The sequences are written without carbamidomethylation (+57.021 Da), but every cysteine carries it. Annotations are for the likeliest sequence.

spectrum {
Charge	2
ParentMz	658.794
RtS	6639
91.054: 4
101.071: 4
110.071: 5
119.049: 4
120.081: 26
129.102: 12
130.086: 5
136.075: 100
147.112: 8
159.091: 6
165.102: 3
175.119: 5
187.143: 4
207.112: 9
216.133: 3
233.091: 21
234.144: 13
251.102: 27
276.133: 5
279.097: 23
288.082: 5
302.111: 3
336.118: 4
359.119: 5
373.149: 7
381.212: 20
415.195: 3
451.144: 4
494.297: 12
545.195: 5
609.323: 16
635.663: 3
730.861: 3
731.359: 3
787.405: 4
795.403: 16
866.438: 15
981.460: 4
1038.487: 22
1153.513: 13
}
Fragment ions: y1 at 147.112, y2 at 234.144, y3 at 381.212, y4 at 494.297, y5 at 609.323, y6 at 795.403, y7 at 866.438, y8 at 981.460, y9 at 1038.487, y10 at 1153.513, b2 at 279.097, b3 at 336.118, b4 at 451.144, y1-H2O at 129.102, y1-NH3 at 130.086, y2-H2O at 216.133, a2 at 251.102, int(DGD) at 288.082, int(WD) at 302.111, int(DGDA) at 359.119, int(DAW) at 373.149, int(WDI) at 415.195, immonium F at 120.081, immonium Y at 136.075, immonium W at 159.091
What it could be:
  YDGDAWDIFSK (prob. 99%)
Modified residues: none | Calculated monoisotopic mass: 1315.5721 Da | Organism: Bacillus atrophaeus | Neutral mass: 1315.573 Da | Order not fixed by the main ion series: none

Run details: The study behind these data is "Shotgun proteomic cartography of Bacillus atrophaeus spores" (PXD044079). The sample comes from Bacillus atrophaeus ATCC 9372. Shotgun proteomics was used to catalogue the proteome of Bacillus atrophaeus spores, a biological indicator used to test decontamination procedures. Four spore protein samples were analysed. Recorded for this sample: strain: ATCC 9372; material: spores; extract: SDS-PAGE single band, trypsin digest. The proteins were cleaved with trypsin. Source instrument: Q Exactive HF.